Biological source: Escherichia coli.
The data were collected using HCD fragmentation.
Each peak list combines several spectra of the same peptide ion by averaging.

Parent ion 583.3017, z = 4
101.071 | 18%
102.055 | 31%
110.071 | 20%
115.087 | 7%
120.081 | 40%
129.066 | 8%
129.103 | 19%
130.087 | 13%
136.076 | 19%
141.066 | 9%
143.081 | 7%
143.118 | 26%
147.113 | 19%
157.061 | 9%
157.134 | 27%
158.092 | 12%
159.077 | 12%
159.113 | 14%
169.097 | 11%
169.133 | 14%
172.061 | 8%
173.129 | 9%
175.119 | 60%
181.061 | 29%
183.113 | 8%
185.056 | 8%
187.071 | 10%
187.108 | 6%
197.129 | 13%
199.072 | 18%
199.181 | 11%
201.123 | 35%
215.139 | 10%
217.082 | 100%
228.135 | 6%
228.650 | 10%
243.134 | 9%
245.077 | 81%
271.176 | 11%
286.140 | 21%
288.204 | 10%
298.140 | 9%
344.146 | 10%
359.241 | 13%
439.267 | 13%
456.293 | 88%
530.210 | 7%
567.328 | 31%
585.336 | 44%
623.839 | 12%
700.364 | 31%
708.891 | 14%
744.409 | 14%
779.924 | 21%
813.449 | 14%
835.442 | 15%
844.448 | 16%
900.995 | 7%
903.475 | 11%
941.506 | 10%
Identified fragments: y1 (175.119) | y2 (288.204) | y3 (359.241) | y4 (456.293) | y4^2+ (228.650) | y5 (585.336) | y11^2+ (623.839) | y13^2+ (708.891) | y14^2+ (744.409) | y16^2+ (844.448) | y17^2+ (900.995) | b2 (245.077) | b3 (344.146) | b5 (530.210) | y1-NH3 (158.092) | y2-NH3 (271.176) | y4-NH3 (439.267) | y5-H2O (567.328) | a2 (217.082) | internal AA-CO (115.087) | internal AG (129.066) | internal AA (143.081) | internal AD-CO (159.077) | internal PA (169.097) | internal AD (187.071) | internal LE-CO (215.139) | internal GIG (228.135) | internal LE (243.134) | internal VAD (286.140) | internal EPA (298.140) | immonium Q (101.071) | immonium E (102.055)
Suggested sequence: DEVADLEAAGIGIIQIDEPALR with a sodium ion in place of a proton (+21.982 Da); the site is not settled
ID confidence: secure
Protein: 5-methyltetrahydropteroyltriglutamate--homocysteine methyltransferase (metE, P25665)
Location: 583-604